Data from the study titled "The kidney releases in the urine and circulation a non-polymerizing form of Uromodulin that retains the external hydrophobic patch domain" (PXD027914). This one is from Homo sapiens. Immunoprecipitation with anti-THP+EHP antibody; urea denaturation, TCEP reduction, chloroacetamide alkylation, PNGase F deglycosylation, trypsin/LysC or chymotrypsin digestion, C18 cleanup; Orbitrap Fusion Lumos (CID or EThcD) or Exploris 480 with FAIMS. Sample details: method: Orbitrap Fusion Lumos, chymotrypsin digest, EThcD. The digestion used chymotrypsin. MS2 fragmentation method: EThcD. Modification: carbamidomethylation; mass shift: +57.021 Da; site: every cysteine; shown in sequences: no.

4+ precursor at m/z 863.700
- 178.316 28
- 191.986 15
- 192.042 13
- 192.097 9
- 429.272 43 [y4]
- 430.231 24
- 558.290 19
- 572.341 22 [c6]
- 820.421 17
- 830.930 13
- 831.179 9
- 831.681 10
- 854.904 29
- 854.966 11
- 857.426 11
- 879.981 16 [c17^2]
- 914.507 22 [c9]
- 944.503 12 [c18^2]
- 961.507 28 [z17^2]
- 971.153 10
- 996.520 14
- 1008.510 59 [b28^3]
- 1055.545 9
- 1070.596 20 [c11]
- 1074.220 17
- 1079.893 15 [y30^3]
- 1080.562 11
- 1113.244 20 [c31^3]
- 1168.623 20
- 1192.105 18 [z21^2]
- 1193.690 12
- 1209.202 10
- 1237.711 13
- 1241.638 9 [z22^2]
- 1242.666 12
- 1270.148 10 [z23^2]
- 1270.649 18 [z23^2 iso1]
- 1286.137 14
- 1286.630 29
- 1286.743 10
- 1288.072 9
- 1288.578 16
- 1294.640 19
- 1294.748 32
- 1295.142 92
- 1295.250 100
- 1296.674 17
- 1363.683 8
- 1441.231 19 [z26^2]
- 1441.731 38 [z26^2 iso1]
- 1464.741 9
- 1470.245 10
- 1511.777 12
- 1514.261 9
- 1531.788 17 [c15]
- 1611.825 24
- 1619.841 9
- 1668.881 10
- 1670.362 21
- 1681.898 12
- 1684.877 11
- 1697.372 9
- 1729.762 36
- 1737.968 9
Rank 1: TLVPSGRADGVTVTCKVEHESFEEPALIPVTL
P(correct): 90%
Calculated mass: 3450.7705 Da; Bonds covered: 10 of 31; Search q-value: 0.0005; Residues whose order the peaks leave open: T1-L2, V3-G6, R7-D9, T12-C15, K16-V17, H19-I28, P29-T31